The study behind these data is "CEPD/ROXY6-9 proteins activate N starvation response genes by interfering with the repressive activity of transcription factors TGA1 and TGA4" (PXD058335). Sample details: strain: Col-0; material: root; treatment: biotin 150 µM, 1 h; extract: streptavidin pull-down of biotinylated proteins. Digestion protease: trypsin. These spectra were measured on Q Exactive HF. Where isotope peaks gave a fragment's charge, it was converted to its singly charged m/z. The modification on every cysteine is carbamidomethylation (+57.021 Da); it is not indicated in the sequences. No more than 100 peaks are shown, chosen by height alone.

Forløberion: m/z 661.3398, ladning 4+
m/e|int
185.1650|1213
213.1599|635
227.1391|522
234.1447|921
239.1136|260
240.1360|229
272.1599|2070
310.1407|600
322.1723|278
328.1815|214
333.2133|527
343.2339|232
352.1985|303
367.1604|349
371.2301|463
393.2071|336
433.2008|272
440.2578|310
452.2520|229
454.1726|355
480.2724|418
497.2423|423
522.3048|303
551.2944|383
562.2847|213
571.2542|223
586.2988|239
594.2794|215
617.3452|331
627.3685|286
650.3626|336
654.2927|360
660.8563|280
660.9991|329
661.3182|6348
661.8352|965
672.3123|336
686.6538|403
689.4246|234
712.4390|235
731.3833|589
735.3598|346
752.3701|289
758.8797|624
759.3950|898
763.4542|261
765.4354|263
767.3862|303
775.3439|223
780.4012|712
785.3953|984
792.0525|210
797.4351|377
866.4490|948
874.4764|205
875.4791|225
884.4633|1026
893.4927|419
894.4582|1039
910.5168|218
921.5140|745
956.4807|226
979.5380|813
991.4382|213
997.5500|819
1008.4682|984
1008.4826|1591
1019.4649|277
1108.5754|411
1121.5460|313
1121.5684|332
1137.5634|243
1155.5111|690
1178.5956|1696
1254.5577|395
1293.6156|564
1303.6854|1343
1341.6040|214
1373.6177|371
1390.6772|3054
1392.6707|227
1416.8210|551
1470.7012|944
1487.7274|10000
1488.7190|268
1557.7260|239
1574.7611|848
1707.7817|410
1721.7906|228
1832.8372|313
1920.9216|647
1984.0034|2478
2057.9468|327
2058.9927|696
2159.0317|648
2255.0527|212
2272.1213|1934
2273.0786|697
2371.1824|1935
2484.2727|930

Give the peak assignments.
mz,ion
234.1447,y2 +SK
333.2133,y3 +V
617.3452,y5 +HF
731.3833,y6 +N
894.4582,y7 +Y
1008.4826,y8 +N
1121.5684,y9 +L
1178.5956,y10 +G
1293.6156,y11 +D
1390.6772,y12 +P
1487.7274,y13 +P
1574.7611,y14 +S
1920.9216,y17 +AQF
2159.0317,y19 +TH
2272.1213,y20 +L
2371.1824,y21 +V
2484.2727,y22 +L
272.1599,b3 +SAL
371.2301,b4 +V
921.5140,b9
956.4807,b18^2+
1470.7012,y13-NH3
735.3598,y13-H2O^2+
1557.7260,y14-NH3
1832.8372,y16-NH3
452.2520,b9-H2O^2+
866.4490,b17-NH3^2+
343.2339,a4
185.1650,LV-CO internal
213.1599,LV internal
239.1136,TH internal
310.1407,PPD internal
352.1985,LTH internal
367.1604,PPDG internal
1488.7190,y13 isotope

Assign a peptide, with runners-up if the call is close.
SALVLTHAQFSPPDGLNYNHFVSK
Certainty: 0.99

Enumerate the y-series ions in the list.
y2, y3, y5, y6, y7, y8, y9, y10, y11, y12, y13, y14, y17, y19, y20, y21 and y22.

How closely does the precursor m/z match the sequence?
The deviation from the calculated m/z of 661.3395 is +0.5 ppm.

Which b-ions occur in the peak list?
b3, b4, b9 and b18.